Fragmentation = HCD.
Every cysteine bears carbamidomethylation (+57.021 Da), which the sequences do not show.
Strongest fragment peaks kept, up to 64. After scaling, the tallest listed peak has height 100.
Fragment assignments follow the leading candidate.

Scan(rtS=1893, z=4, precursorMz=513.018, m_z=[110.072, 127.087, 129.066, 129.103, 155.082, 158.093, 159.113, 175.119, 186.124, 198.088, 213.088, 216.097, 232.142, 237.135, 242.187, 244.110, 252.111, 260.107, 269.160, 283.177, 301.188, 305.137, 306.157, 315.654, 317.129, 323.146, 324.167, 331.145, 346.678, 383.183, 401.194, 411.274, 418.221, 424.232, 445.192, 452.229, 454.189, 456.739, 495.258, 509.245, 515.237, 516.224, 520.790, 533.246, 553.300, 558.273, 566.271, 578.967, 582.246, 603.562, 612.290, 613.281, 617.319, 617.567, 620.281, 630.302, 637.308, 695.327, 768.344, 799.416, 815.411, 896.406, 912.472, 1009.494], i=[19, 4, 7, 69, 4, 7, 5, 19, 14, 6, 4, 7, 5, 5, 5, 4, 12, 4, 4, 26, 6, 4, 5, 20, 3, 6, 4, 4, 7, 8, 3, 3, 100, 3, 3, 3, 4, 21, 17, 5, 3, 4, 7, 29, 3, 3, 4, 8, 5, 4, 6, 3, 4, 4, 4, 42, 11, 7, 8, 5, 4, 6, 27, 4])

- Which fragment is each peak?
  418.221  y3
630.302  y5
533.246  y4
912.472  y8
283.177  int KPG
456.739  y8++
315.654  y5++
175.119  y1
110.072  immonium H
495.258  int PGKPN[Deamidated]
186.124  int GK
252.111  int HN
637.308  b7
768.344  b8
578.967  y15+++
216.097  b3
129.066  b2
158.093  y1-NH3
520.790  y9++
896.406  b9
198.088  b3-H2O
323.146  int HNA
242.187  int LK
799.416  y14++
306.157  int SVH-H2O
237.135  int VH
244.110  int GW
127.087  int PG-CO
815.411  y7
620.281  b7-NH3
260.107  int MQ
454.189  int HNAM
516.224  y4-NH3
155.082  int PG
213.088  int PN[Deamidated]
331.145  int AMQ
324.167  int SVH
1009.494  b10
566.271  b6
401.194  y3-NH3
452.229  b5
613.281  y5-NH3
411.274  int KPGK
317.129  int NAM
515.237  y4-H2O
424.232  a5

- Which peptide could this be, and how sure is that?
  GASVHNAMQLKPGKPN[Deamidated]GWR (almost certain)

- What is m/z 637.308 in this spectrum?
  The annotation at m/z 637.308 is b7, which stands for the first 7 residues (GASVHNA), charge 1+.

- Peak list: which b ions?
  b2, b3, b5, b6, b7, b8, b9 and b10.

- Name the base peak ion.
  m/z 418.221 = y3; the last 3 residues (GWR), charge 1+.

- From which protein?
  ADP-ribosylhydrolase ARH1 (ADPRH, P54922), residues 101 to 119.